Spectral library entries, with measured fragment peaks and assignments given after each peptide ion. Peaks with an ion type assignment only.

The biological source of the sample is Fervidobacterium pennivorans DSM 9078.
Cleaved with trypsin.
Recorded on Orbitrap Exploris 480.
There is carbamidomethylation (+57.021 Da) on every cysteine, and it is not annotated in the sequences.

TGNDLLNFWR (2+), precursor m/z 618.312
735.393 : 100 y5
622.307 : 74 y4
848.476 : 36 y6
388.146 : 33 b4
175.119 : 31 y1
963.508 : 28 y7
159.076 : 28 b2
131.082 : 21 a2
361.198 : 20 y2
230.078 : 15 internal ND
273.119 : 14 b3
344.167 : 13 y2-NH3
Probability correct: 99%

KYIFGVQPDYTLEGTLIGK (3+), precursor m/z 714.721
717.416 : 100 y7
213.087 : 99 internal PD
708.403 : 97 b6
588.370 : 95 y6
836.464 : 88 b7
136.076 : 88 Y immonium
830.500 : 70 y8
129.102 : 65 y1-H2O
931.541 : 62 y9
204.134 : 61 y2
317.220 : 58 y3
609.337 : 57 b5
1306.699 : 44 y12
1048.550 : 37 b9
552.316 : 37 b4
Probability correct: 99%